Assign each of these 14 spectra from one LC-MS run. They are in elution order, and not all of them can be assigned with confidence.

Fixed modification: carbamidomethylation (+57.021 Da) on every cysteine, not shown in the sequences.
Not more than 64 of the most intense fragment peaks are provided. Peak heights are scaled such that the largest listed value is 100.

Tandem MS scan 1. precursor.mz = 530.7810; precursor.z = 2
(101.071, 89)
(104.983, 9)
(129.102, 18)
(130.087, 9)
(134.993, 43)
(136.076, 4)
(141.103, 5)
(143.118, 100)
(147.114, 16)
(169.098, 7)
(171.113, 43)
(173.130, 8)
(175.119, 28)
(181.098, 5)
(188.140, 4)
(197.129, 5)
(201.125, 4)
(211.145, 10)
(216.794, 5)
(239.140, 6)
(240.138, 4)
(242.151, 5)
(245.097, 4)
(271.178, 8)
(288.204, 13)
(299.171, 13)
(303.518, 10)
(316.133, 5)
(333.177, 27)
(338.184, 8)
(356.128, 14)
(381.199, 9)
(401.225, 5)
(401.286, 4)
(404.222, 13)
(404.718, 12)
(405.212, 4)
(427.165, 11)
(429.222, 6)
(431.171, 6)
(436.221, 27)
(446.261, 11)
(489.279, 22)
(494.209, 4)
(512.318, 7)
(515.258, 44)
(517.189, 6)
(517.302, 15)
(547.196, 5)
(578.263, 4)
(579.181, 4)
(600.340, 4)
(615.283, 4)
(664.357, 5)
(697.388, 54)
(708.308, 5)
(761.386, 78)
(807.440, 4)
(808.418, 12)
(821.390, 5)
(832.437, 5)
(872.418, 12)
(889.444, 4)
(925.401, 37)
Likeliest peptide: GIQPM(+15.99)AIGEK as its M+1 isotope
Estimated probability: 0.95
Precursor neutral mass: 1059.547 Da (M+1 peak)
Peaks accounted for: 101.071 is imm Q; 129.102 is y1-H2O; 130.087 is y1-NH3; 143.118 is a2; 147.114 is y1; 171.113 is b2; 242.151 is internal AIG; 271.178 is a3; 299.171 is b3; 316.133 is internal PM(+15.99)A; 333.177 is y3; 381.199 is y7^2; 436.221 is y8-H2O^2; 446.261 is y4; 517.302 is y5; 600.340 is y6-CH4SO; 615.283 is internal PM(+15.99)AIGE; 697.388 is y7-CH4SO; 761.386 is y7; 872.418 is y8-NH3; 889.444 is y8

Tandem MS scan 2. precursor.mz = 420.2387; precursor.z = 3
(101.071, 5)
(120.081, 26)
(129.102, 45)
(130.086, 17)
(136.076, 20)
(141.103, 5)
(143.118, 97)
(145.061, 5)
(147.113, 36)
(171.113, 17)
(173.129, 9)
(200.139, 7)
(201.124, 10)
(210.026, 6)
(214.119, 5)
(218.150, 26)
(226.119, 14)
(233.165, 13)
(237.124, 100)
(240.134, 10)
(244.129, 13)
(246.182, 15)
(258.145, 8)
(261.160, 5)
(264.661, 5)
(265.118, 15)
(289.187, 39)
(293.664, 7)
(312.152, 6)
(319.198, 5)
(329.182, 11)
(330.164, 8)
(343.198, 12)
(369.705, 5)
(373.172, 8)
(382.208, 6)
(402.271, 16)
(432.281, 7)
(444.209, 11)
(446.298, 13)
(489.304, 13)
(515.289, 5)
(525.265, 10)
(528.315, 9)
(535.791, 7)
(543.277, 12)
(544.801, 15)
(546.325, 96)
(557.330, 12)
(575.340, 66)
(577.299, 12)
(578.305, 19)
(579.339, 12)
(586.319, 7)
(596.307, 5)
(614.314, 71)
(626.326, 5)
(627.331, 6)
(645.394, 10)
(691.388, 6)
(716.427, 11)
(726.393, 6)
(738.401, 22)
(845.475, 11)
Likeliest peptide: unidentified
Precursor neutral mass: 1257.694 Da

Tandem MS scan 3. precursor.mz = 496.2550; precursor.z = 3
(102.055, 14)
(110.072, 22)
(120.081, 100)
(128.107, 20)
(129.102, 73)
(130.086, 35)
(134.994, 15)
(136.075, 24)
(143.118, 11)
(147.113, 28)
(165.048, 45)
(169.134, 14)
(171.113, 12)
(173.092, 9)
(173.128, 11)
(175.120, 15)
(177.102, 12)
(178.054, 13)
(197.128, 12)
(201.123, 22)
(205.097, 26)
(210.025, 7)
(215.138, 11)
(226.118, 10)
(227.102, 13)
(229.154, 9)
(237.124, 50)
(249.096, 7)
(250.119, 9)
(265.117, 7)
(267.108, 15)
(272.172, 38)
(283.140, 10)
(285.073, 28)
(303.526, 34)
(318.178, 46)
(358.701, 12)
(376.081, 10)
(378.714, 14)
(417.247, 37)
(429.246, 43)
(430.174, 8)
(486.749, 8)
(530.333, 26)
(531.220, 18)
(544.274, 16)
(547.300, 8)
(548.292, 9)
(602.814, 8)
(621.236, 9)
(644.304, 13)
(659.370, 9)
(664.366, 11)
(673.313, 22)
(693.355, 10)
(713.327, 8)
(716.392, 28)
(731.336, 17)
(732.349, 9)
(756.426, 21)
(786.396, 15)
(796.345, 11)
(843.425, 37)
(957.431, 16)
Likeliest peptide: none found
Precursor neutral mass: 1485.743 Da

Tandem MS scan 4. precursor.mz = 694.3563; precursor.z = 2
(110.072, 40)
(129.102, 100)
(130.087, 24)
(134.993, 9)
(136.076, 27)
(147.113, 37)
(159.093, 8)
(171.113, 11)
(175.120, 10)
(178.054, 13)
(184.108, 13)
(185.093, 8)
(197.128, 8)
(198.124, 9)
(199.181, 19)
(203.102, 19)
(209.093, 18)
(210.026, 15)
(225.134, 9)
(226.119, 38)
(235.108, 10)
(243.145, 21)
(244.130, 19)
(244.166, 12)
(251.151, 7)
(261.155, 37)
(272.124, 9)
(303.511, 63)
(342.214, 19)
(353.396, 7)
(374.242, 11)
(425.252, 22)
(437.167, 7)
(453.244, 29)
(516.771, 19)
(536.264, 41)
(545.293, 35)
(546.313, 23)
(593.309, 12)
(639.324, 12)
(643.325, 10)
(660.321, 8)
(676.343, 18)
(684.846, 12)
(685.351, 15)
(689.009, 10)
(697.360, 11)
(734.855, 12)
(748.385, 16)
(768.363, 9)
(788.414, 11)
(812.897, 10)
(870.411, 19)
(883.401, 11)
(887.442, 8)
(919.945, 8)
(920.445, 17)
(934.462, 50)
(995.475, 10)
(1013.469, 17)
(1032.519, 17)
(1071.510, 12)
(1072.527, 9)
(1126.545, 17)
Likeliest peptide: TTLHWSDTALNK as its M+1 isotope
Estimated probability: 0.99
Precursor neutral mass: 1386.698 Da (M+1 peak)
Peaks accounted for: 110.072 is imm H; 129.102 is y1-H2O; 130.087 is y1-NH3; 147.113 is y1; 159.093 is imm W; 185.093 is b2-H2O; 203.102 is b2; 243.145 is y2-H2O; 244.130 is y2-NH3; 261.155 is y2; 374.242 is y3; 425.252 is a4; 453.244 is b4; 536.264 is y9^2; 639.324 is b5; 643.325 is y11^2; 684.846 is parent-H2O^2; 685.351 is parent-NH3^2; 748.385 is y7; 934.462 is y8; 995.475 is b9-H2O; 1013.469 is b9; 1071.510 is y9; 1126.545 is b10

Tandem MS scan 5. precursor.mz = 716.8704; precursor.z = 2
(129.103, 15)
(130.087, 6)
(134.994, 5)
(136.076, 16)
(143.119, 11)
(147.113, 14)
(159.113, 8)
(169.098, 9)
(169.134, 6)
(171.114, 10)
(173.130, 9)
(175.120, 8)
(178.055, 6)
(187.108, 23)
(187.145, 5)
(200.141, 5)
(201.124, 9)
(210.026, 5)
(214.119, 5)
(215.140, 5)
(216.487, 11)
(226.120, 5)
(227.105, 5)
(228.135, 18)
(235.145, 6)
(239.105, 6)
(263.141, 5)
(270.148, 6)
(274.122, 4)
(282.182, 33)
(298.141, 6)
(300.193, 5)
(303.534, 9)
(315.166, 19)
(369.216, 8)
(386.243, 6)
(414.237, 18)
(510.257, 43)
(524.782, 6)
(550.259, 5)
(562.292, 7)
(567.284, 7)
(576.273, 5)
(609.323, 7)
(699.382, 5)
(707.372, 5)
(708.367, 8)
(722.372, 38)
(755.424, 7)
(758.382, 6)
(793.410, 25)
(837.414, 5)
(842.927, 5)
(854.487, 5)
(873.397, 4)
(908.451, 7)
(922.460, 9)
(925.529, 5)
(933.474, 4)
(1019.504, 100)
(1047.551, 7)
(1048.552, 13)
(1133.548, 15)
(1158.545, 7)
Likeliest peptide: no confident match
Precursor neutral mass: 1431.726 Da

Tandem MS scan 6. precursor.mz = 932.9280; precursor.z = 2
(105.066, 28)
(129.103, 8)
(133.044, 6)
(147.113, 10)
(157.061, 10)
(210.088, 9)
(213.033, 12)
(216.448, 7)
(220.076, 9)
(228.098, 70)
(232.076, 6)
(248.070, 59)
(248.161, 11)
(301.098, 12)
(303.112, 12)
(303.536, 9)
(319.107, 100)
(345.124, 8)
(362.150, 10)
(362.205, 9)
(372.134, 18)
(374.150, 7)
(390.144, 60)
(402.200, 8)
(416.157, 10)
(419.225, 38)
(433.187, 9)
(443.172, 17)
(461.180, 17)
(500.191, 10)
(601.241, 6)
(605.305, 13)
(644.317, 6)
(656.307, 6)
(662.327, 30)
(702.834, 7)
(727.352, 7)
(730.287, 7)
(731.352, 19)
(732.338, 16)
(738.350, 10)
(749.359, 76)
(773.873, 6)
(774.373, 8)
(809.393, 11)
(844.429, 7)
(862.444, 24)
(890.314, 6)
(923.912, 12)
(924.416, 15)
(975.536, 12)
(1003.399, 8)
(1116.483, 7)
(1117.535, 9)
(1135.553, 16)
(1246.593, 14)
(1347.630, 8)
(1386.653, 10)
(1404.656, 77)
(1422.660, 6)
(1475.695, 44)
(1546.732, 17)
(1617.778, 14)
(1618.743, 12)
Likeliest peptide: SCAAAGTE(-18.01)CLISGWGNTK
Estimated probability: 0.80
Other possibilities: SCAAAGT(-18.01)ECLISGWGNTK (0.05)
Precursor neutral mass: 1863.841 Da
Peaks accounted for, taking the likeliest candidate: 129.103 is y1-H2O; 133.044 is imm C(cam); 147.113 is y1; 220.076 is a2; 232.076 is internal CA; 248.070 is b2; 248.161 is y2; 301.098 is b3-H2O; 303.112 is internal CAA; 319.107 is b3; 362.150 is a4; 362.205 is y3; 372.134 is b4-H2O; 374.150 is internal CAAA; 390.144 is b4; 402.200 is y4-NH3; 419.225 is y4; 433.187 is a5; 443.172 is b5-H2O; 461.180 is b5; 500.191 is b6-H2O; 601.241 is b7-H2O; 605.305 is y5; 644.317 is y6-H2O; 662.327 is y6; 702.834 is y13^2; 730.287 is b8; 731.352 is y7-H2O; 732.338 is y7-NH3; 738.350 is y14^2; 749.359 is y7; 773.873 is y15^2; 774.373 is y15^2 13C; 809.393 is y16^2; 844.429 is y8-H2O; 862.444 is y8; 890.314 is b9; 923.912 is parent-H2O^2; 924.416 is parent-NH3^2; 975.536 is y9; 1003.399 is b10; 1116.483 is b11; 1135.553 is y10; 1246.593 is y11; 1347.630 is y12; 1386.653 is y13-H2O; 1404.656 is y13; 1475.695 is y14; 1546.732 is y15; 1617.778 is y16

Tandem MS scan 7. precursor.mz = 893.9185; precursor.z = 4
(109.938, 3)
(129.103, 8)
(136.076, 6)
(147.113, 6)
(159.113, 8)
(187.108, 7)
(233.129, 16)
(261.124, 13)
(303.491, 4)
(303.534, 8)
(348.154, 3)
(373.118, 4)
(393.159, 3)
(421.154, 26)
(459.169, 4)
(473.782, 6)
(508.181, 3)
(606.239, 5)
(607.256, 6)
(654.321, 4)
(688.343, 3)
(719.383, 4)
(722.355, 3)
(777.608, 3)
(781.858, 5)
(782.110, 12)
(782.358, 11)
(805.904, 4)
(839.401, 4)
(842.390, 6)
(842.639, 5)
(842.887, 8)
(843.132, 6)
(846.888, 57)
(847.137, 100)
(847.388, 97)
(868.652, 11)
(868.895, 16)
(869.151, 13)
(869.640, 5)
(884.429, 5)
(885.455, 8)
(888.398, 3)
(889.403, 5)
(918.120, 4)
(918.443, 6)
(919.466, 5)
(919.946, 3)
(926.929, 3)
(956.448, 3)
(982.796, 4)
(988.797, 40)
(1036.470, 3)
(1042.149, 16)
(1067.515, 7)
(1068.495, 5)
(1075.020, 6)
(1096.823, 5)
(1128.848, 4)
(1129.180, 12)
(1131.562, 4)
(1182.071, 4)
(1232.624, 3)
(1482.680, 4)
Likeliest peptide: VSPYCPDCQTTLSSHEVAQGYEDVKDLTATAK as its M+2 isotope
Estimated probability: 0.90
Precursor neutral mass: 3571.645 Da (M+2 peak)
Peaks accounted for: 129.103 is y1-H2O; 136.076 is imm Y; 147.113 is y1; 159.113 is a2; 187.108 is b2; 348.154 is internal SPY; 373.118 is internal CPD; 421.154 is internal PYC; 473.782 is y9^2; 508.181 is internal SPYC; 607.256 is b5; 719.383 is y7; 846.888 is y30^4; 847.137 is y30^4 13C; 847.388 is y30^4 13C2; 868.652 is y31^4; 868.895 is y31^4 13C; 869.151 is y31^4 13C2; 918.120 is y25^3; 919.466 is y17^2; 956.448 is y26^3; 988.797 is y27^3; 1042.149 is y28^3; 1075.020 is y20^2; 1128.848 is y30^3; 1129.180 is y30^3 13C; 1131.562 is y21^2; 1182.071 is y22^2; 1232.624 is y23^2; 1482.680 is y27^2

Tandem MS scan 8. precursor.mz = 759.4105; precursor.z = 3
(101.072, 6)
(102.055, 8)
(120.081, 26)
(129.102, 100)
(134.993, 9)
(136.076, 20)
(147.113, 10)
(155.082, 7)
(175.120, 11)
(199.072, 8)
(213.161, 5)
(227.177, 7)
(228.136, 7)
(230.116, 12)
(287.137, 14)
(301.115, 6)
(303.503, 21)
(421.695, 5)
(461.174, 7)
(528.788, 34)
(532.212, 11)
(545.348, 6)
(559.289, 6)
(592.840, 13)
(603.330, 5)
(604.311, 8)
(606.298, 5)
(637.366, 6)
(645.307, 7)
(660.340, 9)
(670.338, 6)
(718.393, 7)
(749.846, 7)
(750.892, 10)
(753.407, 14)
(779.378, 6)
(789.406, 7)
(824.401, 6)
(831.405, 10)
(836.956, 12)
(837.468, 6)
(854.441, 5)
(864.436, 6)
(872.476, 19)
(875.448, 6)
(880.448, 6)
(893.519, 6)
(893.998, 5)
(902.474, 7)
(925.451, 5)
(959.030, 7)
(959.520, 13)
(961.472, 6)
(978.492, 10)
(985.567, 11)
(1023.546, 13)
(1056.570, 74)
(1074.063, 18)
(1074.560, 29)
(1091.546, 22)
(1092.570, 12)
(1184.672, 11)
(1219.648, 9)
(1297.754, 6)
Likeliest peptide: KTEMINNFIKPGLEDLAVSR as its M+1 isotope
Estimated probability: 0.99
Precursor neutral mass: 2275.210 Da (M+1 peak)
Peaks accounted for: 102.055 is imm E; 120.081 is imm F; 175.120 is y1; 528.788 is y10^2; 545.348 is y5; 592.840 is y11^2; 753.407 is parent-NH3^3; 789.406 is y7; 831.405 is b7; 836.956 is y15^2; 959.030 is y17^2; 959.520 is y9; 1023.546 is y18^2; 1056.570 is y10; 1074.063 is y19^2; 1074.560 is y19^2 13C; 1091.546 is b9; 1184.672 is y11; 1219.648 is b10; 1297.754 is y12

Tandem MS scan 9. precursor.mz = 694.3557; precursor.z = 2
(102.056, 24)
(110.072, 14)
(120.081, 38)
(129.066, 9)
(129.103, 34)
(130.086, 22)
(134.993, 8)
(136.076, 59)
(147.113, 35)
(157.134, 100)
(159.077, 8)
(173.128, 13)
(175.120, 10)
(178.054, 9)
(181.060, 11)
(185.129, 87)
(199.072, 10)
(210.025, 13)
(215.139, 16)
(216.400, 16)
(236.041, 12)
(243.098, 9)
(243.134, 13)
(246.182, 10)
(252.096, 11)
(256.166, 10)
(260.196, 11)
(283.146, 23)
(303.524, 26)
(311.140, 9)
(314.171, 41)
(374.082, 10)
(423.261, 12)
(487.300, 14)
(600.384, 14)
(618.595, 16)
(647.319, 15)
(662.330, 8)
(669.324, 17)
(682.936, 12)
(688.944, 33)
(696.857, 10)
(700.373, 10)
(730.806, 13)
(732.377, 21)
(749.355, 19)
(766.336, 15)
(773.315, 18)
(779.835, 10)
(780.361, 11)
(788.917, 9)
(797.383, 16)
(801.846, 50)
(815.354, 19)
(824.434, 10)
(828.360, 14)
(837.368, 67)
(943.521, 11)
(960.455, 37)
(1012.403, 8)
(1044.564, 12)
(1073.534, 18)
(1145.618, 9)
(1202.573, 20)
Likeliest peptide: ALELYQDMYLK as its M+1 isotope
Estimated probability: 0.99
Precursor neutral mass: 1386.697 Da (M+1 peak)
Peaks accounted for: 102.056 is imm E; 129.103 is y1-H2O; 130.086 is y1-NH3; 136.076 is imm Y; 147.113 is y1; 157.134 is a2; 185.129 is b2; 260.196 is y2; 314.171 is b3; 423.261 is y3; 669.324 is y5; 700.373 is b6-H2O; 780.361 is y6-NH3; 797.383 is y6; 960.455 is y7; 1073.534 is y8; 1202.573 is y9

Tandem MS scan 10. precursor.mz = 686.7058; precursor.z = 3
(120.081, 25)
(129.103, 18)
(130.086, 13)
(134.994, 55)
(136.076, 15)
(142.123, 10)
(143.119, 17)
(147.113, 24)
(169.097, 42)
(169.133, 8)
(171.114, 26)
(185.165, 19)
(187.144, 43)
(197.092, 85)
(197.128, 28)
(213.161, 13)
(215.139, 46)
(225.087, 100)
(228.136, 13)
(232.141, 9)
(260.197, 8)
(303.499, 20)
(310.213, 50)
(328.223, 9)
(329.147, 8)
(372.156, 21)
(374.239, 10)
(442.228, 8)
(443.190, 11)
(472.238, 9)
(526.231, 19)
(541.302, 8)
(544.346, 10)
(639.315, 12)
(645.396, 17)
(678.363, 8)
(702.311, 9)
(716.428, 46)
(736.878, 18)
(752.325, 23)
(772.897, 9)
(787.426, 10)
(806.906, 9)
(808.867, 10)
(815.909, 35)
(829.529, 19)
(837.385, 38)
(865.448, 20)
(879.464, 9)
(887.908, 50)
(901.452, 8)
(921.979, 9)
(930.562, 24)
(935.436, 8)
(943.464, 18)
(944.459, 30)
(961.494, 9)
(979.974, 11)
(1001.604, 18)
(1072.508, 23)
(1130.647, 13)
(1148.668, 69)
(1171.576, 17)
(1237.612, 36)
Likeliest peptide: ITLVSATSLVEGGAHDVM(+15.99)IK as its M+1 isotope
Estimated probability: 0.85
Precursor neutral mass: 2057.096 Da (M+1 peak)
Peaks accounted for: 129.103 is y1-H2O; 130.086 is y1-NH3; 147.113 is y1; 187.144 is a2; 197.128 is b2-H2O; 215.139 is b2; 260.197 is y2; 310.213 is b3-H2O; 328.223 is b3; 472.238 is y9^2; 736.878 is y14^2; 806.906 is y16-H2O^2; 815.909 is y16^2; 865.448 is y17^2; 879.464 is y9-CH4SO; 921.979 is y18^2; 943.464 is y9; 944.459 is y9 13C; 1072.508 is y10; 1171.576 is y11

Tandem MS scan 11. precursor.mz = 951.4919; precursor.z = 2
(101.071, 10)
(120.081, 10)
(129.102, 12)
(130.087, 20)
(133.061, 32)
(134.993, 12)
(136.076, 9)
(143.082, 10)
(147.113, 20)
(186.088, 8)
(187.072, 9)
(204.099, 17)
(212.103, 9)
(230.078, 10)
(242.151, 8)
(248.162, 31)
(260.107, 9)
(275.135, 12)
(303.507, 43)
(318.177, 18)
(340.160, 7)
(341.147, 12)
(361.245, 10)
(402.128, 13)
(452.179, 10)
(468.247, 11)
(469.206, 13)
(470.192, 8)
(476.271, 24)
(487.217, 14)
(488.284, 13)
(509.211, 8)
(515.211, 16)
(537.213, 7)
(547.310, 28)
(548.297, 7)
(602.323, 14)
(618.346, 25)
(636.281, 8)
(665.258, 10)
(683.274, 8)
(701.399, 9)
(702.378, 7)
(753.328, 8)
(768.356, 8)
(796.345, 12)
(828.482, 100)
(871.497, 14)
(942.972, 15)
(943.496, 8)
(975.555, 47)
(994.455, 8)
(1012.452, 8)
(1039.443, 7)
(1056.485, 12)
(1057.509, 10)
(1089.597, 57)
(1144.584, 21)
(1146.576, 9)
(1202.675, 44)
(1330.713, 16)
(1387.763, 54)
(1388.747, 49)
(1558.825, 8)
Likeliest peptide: NDN(+0.98)GLGQLNFPLAADITK
Estimated probability: 0.95
Precursor neutral mass: 1900.969 Da
Peaks accounted for: 101.071 is imm Q; 120.081 is imm F; 129.102 is y1-H2O; 130.087 is y1-NH3; 143.082 is internal AA; 147.113 is y1; 186.088 is internal GQ; 187.072 is internal AD; 230.078 is b2; 242.151 is internal QL; 248.162 is y2; 361.245 is y3; 402.128 is b4; 468.247 is internal PLAAD; 476.271 is y4; 487.217 is a5; 488.284 is y9^2; 515.211 is b5; 547.310 is y5; 618.346 is y6; 683.274 is b7-NH3; 796.345 is b8-NH3; 828.482 is y8; 942.972 is parent-NH3^2; 975.555 is y9; 1056.485 is b10-H2O; 1089.597 is y10; 1202.675 is y11; 1387.763 is y13

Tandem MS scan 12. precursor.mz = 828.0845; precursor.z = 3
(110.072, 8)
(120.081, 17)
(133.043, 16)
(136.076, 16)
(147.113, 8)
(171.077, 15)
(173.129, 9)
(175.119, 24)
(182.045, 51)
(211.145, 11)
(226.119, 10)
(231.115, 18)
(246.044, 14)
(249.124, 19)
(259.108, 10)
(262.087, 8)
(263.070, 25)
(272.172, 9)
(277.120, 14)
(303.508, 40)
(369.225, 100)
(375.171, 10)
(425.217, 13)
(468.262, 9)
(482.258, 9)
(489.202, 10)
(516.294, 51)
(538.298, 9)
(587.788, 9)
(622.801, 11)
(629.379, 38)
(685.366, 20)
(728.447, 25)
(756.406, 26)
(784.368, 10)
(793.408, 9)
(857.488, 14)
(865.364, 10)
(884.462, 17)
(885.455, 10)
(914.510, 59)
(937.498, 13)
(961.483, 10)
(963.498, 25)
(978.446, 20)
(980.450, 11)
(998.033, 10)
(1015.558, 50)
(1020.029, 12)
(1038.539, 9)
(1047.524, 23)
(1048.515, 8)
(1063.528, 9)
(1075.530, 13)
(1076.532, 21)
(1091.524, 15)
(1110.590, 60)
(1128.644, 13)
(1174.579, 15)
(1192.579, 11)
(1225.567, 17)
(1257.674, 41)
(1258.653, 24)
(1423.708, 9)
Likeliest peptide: DM(+15.99)PQLVW(+31.99)HGLPLYQAFLYSR
Estimated probability: 0.80
Precursor neutral mass: 2481.232 Da
Peaks accounted for: 110.072 is imm H; 120.081 is imm F; 136.076 is imm Y; 175.119 is y1; 263.070 is b2; 425.217 is y3; 538.298 is y4; 685.366 is y5; 756.406 is y6; 884.462 is y7; 998.033 is y16^2; 1047.524 is y8; 1110.590 is y18^2; 1225.567 is b10; 1257.674 is y10

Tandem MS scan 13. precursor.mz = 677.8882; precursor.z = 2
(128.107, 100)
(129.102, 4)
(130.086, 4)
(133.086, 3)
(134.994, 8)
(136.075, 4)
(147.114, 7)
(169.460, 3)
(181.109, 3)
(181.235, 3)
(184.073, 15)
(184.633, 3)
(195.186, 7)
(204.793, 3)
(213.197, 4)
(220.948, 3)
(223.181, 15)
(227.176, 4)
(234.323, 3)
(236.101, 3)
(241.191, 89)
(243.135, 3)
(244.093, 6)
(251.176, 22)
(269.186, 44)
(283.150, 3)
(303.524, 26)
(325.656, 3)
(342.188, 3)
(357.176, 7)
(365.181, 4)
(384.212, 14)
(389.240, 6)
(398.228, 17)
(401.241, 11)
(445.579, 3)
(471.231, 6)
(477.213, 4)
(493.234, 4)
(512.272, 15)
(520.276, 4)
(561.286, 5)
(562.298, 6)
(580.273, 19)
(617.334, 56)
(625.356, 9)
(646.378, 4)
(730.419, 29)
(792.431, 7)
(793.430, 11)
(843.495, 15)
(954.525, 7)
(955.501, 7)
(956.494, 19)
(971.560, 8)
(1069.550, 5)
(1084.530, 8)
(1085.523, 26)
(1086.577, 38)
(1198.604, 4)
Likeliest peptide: (+42.01)-LLDQILPMLEK
Estimated probability: 0.70
Precursor neutral mass: 1353.762 Da
Peaks accounted for: 128.107 is a1; 129.102 is y1-H2O; 130.086 is y1-NH3; 147.114 is y1; 227.176 is internal IL; 241.191 is a2; 243.135 is internal LE; 244.093 is internal DQ; 251.176 is b2-H2O; 269.186 is b2; 342.188 is internal LPM; 357.176 is internal LDQ; 384.212 is b3; 389.240 is y3; 471.231 is internal PMLE; 512.272 is b4; 520.276 is y4; 617.334 is y5; 625.356 is b5; 730.419 is y6; 843.495 is y7; 954.525 is y8-NH3; 971.560 is y8; 1086.577 is y9

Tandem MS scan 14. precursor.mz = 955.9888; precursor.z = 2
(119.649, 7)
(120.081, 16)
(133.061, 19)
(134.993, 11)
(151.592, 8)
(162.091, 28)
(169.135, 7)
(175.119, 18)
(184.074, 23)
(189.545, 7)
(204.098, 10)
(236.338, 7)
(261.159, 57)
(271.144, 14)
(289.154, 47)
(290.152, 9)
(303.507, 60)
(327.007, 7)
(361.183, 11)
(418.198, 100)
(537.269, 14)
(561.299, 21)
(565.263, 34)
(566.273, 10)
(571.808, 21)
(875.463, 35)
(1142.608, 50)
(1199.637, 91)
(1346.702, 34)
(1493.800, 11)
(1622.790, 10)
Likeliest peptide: (+42.01)-FVEFFGPGLSNISLADR
Estimated probability: 0.85
Precursor neutral mass: 1909.963 Da
Peaks accounted for: 120.081 is imm F; 162.091 is a1; 175.119 is y1; 261.159 is a2; 271.144 is b2-H2O; 289.154 is b2; 361.183 is y3; 418.198 is b3; 537.269 is a4; 561.299 is y5; 565.263 is b4; 571.808 is y11^2; 875.463 is y8; 1142.608 is y11; 1199.637 is y12; 1346.702 is y13; 1493.800 is y14; 1622.790 is y15

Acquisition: Sample species: Cohnella sp. Recorded for this sample: strain: 56 VKM B-36720; genome: JAZDQE000000000; material: culture supernatant (secretome); extract: in-gel tryptic digest. The enzyme used for digestion was trypsin. The fragmentation method was HCD, and the measurements were made on Q Exactive HF.